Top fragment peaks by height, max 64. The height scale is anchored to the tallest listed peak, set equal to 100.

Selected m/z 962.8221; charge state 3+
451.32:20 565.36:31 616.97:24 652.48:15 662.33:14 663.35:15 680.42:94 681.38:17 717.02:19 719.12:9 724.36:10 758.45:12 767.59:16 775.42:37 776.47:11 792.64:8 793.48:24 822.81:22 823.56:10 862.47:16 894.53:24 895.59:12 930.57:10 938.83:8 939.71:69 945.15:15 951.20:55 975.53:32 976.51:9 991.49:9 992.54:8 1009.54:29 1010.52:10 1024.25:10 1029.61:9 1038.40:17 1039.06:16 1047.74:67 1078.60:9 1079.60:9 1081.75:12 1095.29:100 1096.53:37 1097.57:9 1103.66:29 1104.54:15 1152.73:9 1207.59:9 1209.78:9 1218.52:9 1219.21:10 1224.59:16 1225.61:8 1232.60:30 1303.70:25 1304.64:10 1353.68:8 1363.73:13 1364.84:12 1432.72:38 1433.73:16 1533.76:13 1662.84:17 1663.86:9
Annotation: 451.32 is y1, 565.36 is y2, 680.42 is y3, 793.48 is y4, 894.53 is y5, 1009.54 is y6, 1224.59 is y8, 1353.68 is y9, 792.64 is y11++, 662.33 is b3, 775.42 is b4, 862.47 is b5, 975.53 is b6, 1103.66 is b7, 1232.60 is b8, 1303.70 is b9, 1432.72 is b10, 717.02 is b10++, 1533.76 is b11, 767.59 is b11++, 1662.84 is b12, 939.71 is b14++, 1047.74 is b16++, 1218.52 is b19++, 663.35 is y3-NH3, 991.49 is y6-H2O, 1078.60 is y7-H2O, 1079.60 is y7-NH3, 1207.59 is y8-NH3, 930.57 is b14-H2O++, 1095.29 is b17-H2O++, 1152.73 is b18-H2O++, 1209.78 is b19-H2O++, 758.45 is b4-NH3 or b11-H2O++, 681.38 is y3 M+1, 895.59 is y5 M+1, 976.51 is b6 M+1, 1010.52 is y6 M+1, 1104.54 is b7 M+1, 1225.61 is y8 M+1, 1304.64 is b9 M+1, 1433.73 is b10 M+1, 1663.86 is b12 M+1
Rank 1: [+304.2071]-NQDLSLQEAETEQSDTLDNK[+304.2071]
Certainty: 0.99
Mods: a TMTpro tag on the N-terminus and a TMTpro tag on K20
Elemental formula: C107[13C]14H198N28[15N]4O48
Calculated mass: 2885.4387 Da
Error: +2.0 ppm
Bond coverage: 16 of 19
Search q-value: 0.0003
Taxon: Homo sapiens
Order taken from the database: N1-D3, Q13-S14

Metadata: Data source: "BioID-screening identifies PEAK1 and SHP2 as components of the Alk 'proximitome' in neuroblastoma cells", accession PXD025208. Organism: Homo sapiens. Peptides were produced with trypsin as the protease. Fragmentation was carried out by CID, with Orbitrap Fusion Lumos as the instrument. Fragments were measured at unit resolution, so match them within 0.5 m/z.